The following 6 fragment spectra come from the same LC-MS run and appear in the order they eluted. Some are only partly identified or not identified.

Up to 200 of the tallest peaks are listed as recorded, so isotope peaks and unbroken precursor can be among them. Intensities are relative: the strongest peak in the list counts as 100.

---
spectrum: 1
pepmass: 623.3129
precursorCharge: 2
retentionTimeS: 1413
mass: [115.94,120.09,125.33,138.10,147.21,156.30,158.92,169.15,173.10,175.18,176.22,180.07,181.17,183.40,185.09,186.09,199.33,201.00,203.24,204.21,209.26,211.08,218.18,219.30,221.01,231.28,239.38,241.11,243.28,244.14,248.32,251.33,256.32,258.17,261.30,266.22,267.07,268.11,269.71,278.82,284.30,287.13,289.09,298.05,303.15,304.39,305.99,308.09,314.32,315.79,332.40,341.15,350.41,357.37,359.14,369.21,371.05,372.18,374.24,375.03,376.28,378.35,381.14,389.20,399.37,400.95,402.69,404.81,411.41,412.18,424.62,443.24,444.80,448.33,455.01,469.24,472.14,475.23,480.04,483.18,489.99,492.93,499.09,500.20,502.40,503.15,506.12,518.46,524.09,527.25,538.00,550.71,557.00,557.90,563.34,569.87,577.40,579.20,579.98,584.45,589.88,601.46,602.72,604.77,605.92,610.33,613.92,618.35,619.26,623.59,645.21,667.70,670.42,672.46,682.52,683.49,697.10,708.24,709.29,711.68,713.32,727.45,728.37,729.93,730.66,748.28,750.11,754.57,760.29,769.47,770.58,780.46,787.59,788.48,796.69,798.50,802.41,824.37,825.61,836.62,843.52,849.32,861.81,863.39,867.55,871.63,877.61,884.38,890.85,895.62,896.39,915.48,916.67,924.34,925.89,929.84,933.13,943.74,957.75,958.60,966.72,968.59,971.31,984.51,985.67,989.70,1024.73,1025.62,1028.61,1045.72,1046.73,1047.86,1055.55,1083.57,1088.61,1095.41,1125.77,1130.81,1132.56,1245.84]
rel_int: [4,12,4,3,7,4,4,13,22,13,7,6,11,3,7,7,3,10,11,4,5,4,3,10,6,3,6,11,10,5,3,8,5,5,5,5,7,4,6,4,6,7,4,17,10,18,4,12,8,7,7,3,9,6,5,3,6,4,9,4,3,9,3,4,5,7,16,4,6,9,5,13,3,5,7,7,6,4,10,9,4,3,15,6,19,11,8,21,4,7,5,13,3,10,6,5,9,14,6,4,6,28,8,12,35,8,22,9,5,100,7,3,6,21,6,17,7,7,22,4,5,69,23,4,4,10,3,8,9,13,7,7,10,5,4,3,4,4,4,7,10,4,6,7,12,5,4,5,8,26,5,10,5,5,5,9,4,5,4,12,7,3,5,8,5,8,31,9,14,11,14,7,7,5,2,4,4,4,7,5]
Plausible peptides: {"LSSN(deam)GNAVQAQR": 0.95}
Share of listed intensity explained: 19%
Observed mass: 1244.611 Da
Order taken from the database: G5-N6
Fragment matches: 727.45 is b8-NH3; 601.46 is y5; 728.37 is b8-NH3 isotope; 173.10 is a2; 613.92 is precursor-H2O++; 672.46 is y6; 502.40 is y4; 443.24 is b5-NH3; 175.18 is y1; 958.60 is y9; 1045.72 is y10; 480.04 is y9++; 843.52 is y8; 303.15 is y2; 374.24 is y3; 1132.56 is y11; 584.45 is y5-NH3

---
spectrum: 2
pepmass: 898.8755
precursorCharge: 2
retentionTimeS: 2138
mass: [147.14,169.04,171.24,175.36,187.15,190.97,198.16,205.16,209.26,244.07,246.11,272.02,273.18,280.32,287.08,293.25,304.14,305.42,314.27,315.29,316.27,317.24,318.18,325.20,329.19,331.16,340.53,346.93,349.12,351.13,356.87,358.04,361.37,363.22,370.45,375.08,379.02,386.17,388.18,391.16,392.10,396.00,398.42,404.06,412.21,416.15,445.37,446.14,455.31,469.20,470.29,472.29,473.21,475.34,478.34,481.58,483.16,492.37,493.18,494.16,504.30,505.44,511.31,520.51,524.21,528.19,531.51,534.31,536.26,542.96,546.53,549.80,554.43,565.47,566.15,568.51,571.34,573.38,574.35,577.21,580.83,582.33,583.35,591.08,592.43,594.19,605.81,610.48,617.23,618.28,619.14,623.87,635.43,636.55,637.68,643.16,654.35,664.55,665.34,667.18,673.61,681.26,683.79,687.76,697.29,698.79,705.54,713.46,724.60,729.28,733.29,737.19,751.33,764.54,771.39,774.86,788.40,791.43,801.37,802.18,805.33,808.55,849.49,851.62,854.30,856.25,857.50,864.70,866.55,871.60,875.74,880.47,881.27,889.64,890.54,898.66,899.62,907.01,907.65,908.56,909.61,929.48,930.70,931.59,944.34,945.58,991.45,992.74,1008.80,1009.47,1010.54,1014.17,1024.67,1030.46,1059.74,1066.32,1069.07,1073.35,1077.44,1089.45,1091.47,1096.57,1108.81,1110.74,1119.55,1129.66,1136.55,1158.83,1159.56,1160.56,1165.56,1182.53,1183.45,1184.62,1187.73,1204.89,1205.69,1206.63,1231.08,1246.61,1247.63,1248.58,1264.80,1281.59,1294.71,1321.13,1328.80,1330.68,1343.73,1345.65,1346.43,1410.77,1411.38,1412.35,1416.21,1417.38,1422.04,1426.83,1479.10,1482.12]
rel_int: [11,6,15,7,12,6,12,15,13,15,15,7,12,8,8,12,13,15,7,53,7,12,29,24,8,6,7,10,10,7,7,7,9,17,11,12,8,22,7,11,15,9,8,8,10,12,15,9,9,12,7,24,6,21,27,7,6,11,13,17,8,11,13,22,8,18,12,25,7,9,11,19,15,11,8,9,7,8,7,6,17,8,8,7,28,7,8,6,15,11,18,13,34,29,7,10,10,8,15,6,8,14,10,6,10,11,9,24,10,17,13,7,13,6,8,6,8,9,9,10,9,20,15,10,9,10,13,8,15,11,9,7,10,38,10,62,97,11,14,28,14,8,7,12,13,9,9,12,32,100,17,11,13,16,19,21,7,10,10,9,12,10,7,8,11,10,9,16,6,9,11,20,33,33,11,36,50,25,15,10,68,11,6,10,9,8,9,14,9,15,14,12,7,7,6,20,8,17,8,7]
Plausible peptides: {"GM(ox)GESNPVTGN(deam)TC(cam)DNVK": 0.85, "GM(ox)GESNPVTGNTC(cam)DN(deam)VK": 0.10}
Localization is not certain.
Share of listed intensity explained: 15%
Observed mass: 1795.736 Da
Order taken from the database: G1-M2, G3-S5, P7-V8, N11-T12, D14-K17
Fragment matches under the best match: 1009.47 is y9; 1205.69 is y11; 635.43 is y5; 908.56 is y8; 592.43 is b6; 478.34 is b5; 1206.63 is y11 isotope; 475.34 is y4; 1010.54 is y9 isotope; 205.16 is b2; 909.61 is y8 isotope; 187.15 is b2-H2O; 1187.73 is y11-H2O; 851.62 is y7; 929.48 is b10-NH3; 788.40 is b8

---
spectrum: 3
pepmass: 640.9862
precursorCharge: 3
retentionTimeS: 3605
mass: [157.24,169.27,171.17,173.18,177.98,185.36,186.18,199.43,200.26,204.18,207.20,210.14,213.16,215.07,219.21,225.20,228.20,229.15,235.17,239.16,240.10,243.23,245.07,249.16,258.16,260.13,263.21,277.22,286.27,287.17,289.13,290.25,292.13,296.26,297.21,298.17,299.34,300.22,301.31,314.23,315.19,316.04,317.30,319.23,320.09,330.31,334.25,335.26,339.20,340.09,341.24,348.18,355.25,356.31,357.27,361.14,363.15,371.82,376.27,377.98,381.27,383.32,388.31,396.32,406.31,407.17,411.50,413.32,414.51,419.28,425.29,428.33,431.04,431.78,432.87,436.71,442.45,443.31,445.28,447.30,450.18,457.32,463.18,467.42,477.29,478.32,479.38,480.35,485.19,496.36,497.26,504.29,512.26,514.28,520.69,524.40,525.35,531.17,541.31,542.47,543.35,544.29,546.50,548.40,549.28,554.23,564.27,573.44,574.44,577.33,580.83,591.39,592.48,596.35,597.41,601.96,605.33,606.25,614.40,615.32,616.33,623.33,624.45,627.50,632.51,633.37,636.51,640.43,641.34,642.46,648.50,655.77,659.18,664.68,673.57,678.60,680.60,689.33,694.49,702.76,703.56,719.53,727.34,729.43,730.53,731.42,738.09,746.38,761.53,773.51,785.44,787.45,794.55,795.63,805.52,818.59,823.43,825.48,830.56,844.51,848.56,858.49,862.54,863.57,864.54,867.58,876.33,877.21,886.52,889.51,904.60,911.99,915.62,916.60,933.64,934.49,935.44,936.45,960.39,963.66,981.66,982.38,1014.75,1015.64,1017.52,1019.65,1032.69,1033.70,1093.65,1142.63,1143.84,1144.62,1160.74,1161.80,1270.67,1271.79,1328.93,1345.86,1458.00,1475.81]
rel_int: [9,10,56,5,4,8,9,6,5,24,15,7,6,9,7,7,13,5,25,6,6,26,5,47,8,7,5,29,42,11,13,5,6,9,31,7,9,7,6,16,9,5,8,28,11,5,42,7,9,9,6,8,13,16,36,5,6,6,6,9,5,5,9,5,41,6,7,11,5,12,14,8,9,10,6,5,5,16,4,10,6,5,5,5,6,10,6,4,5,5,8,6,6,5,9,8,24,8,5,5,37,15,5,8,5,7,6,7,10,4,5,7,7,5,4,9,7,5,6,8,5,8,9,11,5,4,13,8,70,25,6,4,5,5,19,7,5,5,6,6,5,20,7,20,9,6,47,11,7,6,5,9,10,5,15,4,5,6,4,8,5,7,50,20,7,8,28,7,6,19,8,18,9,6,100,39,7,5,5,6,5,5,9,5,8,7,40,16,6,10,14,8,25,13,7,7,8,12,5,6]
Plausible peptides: {"VAYLEGQQVAGYVHSN(deam)GK": 0.99}
Share of listed intensity explained: 34%
Observed mass: 1919.937 Da
Order taken from the database: V1-A2, G6-Q7, Y12-V13, G17-K18
Fragment matches: 933.64 is y9; 171.17 is b2; 862.54 is y8; 738.09 is y14++; 334.25 is b3; 406.31 is y4; 1032.69 is y10; 934.49 is y9 isotope; 543.35 is y5; 319.23 is y3; 876.33 is y16++; 1160.74 is y11; 204.18 is y2; 525.35 is y5-H2O; 863.57 is y8 isotope; 673.57 is y13++; 889.51 is b8; 1033.70 is y10 isotope; 805.52 is y7; 544.29 is y5 isotope; 1161.80 is y11 isotope; 1345.86 is y13; 794.55 is y15++; 447.30 is b4; 431.78 is y8++; 388.31 is y4-H2O; 787.45 is y7-H2O; 624.45 is y6-H2O; 844.51 is y8-H2O; 761.53 is b7; 407.17 is y4 isotope

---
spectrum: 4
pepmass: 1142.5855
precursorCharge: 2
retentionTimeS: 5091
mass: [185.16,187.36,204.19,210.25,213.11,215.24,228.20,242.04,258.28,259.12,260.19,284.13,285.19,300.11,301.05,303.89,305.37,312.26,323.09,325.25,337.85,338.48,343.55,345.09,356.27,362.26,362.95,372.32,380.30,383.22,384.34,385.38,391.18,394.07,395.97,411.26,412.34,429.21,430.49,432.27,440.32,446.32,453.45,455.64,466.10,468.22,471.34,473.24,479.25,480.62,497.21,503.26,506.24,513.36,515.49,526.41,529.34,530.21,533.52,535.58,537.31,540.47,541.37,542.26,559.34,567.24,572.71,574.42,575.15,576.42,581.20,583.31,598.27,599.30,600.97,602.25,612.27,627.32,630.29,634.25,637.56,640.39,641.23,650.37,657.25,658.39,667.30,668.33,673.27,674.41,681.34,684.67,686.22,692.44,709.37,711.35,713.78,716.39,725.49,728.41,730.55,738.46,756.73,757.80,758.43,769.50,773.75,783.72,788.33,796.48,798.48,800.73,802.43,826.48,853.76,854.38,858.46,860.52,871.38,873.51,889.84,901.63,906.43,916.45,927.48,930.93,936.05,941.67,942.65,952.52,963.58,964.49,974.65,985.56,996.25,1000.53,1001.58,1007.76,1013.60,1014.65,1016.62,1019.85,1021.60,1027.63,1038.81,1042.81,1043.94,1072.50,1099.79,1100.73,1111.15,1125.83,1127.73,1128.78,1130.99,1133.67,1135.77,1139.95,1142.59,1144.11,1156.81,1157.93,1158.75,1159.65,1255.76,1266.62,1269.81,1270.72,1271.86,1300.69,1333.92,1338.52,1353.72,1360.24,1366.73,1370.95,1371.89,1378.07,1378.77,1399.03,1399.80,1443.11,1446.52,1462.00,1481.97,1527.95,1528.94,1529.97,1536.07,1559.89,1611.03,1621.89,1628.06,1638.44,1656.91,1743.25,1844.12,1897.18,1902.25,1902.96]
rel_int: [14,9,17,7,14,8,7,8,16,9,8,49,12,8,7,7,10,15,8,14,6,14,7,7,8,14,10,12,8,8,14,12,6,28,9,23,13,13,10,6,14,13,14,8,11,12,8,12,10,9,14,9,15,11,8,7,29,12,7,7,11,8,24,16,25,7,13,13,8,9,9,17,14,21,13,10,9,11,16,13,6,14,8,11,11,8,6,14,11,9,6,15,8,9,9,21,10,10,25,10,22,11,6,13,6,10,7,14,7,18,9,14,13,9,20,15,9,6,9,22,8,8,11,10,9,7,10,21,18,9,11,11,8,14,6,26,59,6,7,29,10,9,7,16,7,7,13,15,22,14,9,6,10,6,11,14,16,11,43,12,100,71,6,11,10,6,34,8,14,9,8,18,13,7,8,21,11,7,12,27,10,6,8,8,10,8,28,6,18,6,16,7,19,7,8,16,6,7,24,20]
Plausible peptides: {"IVAVGTSQEEIGVFGAQTSAYR selected as M+1": 0.99}
Share of listed intensity explained: 20%
Observed mass: 2283.156 Da (M+1 peak)
Order taken from the database: I1-V2, S7-Q8, F14-G15, Q17-A20, Y21-R22
Fragment matches: 1156.81 is y11; 1157.93 is y11 isotope; 284.13 is b3; 1269.81 is y12; 1014.65 is b10; 1000.53 is y9; 725.49 is y6; 541.37 is b6; 1099.79 is y10; 796.48 is y7; 1100.73 is y10 isotope; 440.32 is b5; 185.16 is a2; 338.48 is y2; 213.11 is b2; 738.46 is b8-H2O; 1127.73 is b11; 383.22 is b4; 1270.72 is y12 isotope; 1527.95 is y14; 756.73 is b8; 1128.78 is b11 isotope; 1844.12 is y17

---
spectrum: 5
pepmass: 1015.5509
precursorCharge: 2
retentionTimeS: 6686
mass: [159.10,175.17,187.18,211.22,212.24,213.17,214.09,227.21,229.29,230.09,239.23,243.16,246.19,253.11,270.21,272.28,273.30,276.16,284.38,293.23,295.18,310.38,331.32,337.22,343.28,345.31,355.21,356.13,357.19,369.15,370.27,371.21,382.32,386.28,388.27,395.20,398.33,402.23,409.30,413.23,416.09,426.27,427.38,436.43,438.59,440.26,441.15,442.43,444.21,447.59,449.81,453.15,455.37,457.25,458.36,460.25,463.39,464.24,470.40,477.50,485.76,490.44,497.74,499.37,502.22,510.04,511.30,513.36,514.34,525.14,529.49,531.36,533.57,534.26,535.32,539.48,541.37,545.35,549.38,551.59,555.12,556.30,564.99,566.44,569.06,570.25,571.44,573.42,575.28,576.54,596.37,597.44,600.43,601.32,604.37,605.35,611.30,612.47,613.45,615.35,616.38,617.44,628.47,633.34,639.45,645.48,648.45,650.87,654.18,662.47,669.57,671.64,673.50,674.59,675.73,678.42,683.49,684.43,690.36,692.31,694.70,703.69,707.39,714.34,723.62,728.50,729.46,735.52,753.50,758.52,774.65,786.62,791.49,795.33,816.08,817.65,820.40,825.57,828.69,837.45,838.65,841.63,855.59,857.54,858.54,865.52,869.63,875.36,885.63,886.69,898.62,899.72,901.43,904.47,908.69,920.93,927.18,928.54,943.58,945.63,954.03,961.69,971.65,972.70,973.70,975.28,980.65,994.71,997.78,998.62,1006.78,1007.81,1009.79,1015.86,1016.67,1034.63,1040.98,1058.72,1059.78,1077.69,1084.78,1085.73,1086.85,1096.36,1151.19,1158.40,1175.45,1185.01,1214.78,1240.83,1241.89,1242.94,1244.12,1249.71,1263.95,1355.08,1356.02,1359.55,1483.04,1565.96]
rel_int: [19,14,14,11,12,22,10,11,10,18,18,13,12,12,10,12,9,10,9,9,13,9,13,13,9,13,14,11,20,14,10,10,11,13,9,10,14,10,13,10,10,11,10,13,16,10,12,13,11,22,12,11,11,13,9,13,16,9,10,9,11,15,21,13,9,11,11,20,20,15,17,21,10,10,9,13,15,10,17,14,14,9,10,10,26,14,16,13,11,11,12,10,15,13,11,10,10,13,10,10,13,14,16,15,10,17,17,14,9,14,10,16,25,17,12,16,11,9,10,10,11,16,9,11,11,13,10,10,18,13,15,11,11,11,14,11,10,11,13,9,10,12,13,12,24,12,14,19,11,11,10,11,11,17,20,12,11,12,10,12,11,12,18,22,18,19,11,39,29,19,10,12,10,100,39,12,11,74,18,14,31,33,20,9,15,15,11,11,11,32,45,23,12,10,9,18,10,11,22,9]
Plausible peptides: {"TLWM(ox)QLGVINEQAAVLAR selected as M+1": 0.55}
Observed mass: 2029.087 Da (M+1 peak)
Fragment matches: 1058.72 is b9; 1240.83 is y12; 1084.78 is y10; 159.10 is imm. W; 971.65 is y9; 1059.78 is b9 isotope; 648.45 is a5; 529.49 is y5; 600.43 is y6; 187.18 is a2; 175.17 is y1; 728.50 is y7; 945.63 is b8; 928.54 is b8-NH3; 857.54 is y8; 246.19 is y2

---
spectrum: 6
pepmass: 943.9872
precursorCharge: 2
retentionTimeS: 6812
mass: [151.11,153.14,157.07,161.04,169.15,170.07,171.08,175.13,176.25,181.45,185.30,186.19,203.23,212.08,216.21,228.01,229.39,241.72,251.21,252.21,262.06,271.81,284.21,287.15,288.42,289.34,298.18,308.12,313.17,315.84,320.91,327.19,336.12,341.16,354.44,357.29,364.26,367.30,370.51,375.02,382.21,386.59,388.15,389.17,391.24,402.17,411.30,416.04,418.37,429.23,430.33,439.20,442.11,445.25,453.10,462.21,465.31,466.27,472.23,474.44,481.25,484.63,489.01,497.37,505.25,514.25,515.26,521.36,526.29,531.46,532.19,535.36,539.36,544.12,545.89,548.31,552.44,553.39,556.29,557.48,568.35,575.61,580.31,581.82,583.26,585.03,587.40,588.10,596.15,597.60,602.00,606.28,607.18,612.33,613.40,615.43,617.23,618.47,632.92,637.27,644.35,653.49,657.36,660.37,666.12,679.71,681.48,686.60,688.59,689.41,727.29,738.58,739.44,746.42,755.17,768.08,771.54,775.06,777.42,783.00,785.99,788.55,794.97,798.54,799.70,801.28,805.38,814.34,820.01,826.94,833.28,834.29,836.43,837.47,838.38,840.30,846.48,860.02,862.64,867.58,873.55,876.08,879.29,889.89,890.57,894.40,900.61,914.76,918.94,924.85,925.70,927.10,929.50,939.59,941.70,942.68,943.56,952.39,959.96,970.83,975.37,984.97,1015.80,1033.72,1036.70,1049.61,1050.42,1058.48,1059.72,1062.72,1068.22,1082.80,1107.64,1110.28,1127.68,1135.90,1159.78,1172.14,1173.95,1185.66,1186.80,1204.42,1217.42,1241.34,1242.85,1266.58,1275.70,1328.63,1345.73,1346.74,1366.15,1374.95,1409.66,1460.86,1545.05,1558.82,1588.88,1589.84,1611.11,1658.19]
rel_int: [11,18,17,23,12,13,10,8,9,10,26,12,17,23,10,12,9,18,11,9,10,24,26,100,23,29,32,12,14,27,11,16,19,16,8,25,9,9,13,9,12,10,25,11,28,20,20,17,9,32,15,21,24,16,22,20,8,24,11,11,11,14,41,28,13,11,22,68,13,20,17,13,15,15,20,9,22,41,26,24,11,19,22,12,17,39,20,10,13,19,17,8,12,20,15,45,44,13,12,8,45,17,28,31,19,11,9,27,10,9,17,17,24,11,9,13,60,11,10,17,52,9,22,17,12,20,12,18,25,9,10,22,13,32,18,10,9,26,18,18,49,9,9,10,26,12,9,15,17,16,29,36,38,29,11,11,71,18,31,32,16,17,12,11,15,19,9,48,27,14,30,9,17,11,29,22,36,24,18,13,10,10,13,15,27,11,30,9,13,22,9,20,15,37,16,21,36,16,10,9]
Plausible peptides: {"ALIQDWTDADLELLNR selected as M+1": 0.99}
Share of listed intensity explained: 10%
Observed mass: 1885.960 Da (M+1 peak)
Order taken from the database: A1-L2, D8-L11
Fragment matches: 1058.48 is y9; 644.35 is y5; 1460.86 is y12; 1159.78 is y10; 1588.88 is y13; 298.18 is b3; 289.34 is y2; 497.37 is y4-H2O; 185.30 is b2; 515.26 is y4; 402.17 is y3; 1589.84 is y13 isotope; 1345.73 is y11; 175.13 is y1

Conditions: The proteins underwent trypsin digestion. Acquired with HCD fragmentation. Low-resolution MS/MS; allow 0.5 m/z on fragment masses.